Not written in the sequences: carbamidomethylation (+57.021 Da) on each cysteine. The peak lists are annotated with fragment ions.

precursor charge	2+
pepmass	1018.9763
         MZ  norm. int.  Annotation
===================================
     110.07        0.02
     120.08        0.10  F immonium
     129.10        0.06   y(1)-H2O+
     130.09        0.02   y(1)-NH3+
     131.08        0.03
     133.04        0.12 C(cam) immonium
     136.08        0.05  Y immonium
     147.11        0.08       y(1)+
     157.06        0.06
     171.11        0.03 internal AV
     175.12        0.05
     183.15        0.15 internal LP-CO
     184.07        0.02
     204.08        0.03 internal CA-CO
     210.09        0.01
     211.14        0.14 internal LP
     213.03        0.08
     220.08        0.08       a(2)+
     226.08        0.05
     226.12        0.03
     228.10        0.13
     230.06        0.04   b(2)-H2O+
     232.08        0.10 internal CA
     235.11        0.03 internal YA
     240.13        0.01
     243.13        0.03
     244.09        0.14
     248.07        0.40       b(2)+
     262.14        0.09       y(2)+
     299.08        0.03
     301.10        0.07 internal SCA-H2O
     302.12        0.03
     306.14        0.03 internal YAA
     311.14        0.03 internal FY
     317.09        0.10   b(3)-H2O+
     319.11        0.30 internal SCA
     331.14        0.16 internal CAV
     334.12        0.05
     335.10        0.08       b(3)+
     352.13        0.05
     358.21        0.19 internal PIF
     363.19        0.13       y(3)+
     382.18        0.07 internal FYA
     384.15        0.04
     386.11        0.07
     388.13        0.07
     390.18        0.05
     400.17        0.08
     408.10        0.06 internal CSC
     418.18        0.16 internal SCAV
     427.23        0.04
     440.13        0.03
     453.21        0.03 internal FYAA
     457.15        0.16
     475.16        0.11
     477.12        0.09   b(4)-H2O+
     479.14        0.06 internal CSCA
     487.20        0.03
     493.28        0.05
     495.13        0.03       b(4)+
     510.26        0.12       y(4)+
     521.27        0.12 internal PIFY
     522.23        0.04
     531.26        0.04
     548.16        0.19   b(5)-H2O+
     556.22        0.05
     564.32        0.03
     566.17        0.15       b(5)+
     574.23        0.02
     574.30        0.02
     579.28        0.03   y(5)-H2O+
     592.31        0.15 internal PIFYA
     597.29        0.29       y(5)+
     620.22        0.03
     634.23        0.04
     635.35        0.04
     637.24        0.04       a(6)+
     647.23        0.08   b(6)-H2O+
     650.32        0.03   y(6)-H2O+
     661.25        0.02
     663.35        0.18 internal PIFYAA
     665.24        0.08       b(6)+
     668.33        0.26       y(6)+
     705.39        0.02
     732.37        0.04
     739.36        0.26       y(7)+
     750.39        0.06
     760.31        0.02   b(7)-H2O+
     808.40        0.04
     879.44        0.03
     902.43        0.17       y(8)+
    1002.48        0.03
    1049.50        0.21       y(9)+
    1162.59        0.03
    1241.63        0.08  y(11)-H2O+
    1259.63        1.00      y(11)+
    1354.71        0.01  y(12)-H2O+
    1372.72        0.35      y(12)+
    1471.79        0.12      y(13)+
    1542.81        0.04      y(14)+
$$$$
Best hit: SCSCAVLPIFYAASFTDK
Match probability: 0.99
Molecular formula: C91H137N21O28S2
Explained intensity: 77%
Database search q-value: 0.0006

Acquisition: The study covers Spodoptera frugiperda and Trichoplusia ni. The peptides result from digestion with trypsin. Fragments with a clear isotope pattern were recalculated as singly charged ions.